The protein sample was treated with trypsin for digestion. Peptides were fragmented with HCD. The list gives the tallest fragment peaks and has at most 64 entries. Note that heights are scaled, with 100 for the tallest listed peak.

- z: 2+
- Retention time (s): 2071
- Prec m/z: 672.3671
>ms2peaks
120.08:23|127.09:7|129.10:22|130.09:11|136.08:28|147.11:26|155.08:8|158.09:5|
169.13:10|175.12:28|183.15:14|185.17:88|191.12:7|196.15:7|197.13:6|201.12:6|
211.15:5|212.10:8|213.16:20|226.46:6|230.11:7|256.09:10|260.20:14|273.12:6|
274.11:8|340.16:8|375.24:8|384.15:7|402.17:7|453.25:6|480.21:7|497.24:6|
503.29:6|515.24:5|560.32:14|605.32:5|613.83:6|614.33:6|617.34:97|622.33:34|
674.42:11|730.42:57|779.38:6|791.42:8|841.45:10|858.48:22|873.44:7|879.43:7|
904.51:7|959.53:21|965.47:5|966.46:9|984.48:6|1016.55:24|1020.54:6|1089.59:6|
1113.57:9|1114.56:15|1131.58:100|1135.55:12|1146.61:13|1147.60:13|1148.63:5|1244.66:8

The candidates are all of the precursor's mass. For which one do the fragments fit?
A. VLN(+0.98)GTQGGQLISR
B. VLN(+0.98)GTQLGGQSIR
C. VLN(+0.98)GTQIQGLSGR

Answer: B (VLN(+0.98)GTQLGGQSIR). b and y ion matches: 9 for A, 13 for B and 9 for C.

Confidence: 0.99
Matched peaks: 158.09 -> y1-NH3; 175.12 -> y1; 185.17 -> a2; 201.12 -> int(SI); 212.10 -> int(TQ-H2O); 213.16 -> b2; 230.11 -> int(TQ); 256.09 -> int(N(+0.98)GT-H2O); 273.12 -> int(GQS); 274.11 -> int(N(+0.98)GT); 375.24 -> y3; 402.17 -> int(N(+0.98)GTQ); 503.29 -> y4; 560.32 -> y5; 613.83 -> y12-H2O++; 614.33 -> y12-NH3++; 617.34 -> y6; 730.42 -> y7; 841.45 -> b9; 858.48 -> y8; 959.53 -> y9; 1016.55 -> y10; 1113.57 -> y11-H2O; 1114.56 -> y11-NH3; 1131.58 -> y11; 1244.66 -> y12